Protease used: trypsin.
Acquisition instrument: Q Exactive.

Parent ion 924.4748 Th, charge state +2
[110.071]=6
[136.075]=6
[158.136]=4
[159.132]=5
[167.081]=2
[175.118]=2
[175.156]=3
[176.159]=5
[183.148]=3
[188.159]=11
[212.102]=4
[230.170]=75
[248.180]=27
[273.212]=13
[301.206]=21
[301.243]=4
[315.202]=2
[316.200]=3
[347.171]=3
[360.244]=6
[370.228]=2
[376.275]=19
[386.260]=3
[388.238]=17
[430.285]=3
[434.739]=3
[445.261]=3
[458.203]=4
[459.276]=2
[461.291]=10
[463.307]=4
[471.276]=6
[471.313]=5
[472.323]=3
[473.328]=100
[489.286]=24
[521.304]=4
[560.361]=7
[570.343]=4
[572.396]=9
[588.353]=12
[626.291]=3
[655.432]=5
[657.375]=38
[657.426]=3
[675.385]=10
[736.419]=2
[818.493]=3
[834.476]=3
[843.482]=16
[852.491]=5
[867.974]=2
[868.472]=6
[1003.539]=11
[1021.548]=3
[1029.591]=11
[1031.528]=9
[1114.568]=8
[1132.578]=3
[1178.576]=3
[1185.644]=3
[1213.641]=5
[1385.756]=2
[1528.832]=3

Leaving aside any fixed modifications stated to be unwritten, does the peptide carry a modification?
Yes. Modification(s): a TMT 6/10/11-plex tag on the N-terminus, phosphorylation on S5, oxidation on M10 and a TMT 6/10/11-plex tag on K13.

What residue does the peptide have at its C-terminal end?
Residue: lysine (K).

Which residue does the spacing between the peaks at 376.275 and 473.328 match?
gap=97.053; residue=proline (P); residue mass=97.053

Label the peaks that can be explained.
- 376.275: y1 +K(tmt)
- 473.328: y2 +P
- 572.396: y3 +V
- 301.206: b1 +(tmt)-A
- 388.238: b2 +S
- 489.286: b3 +T
- 588.353: b4 +V
- 655.432: y4-CH4SO
- 818.493: y5-CH4SO
- 1029.591: y8-CH4SO
- 370.228: b2-H2O
- 471.276: b3-H2O
- 570.343: b4-H2O
- 657.375: b5-H3PO4
- 868.472: b8-H3PO4
- 1031.528: b9-H3PO4
- 1178.576: b10-H3PO4
- 273.212: a1
- 360.244: a2
- 461.291: a3
- 560.361: a4
- 212.102: internal PGG
- 136.075: Y immonium
- 230.170: whole tag

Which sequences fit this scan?
(tmt)-ASTVS(ph)PGGYM(ox)VPK(tmt)
Confidence in the match: high

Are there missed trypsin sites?
None.

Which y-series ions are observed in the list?
y1, y2 and y3.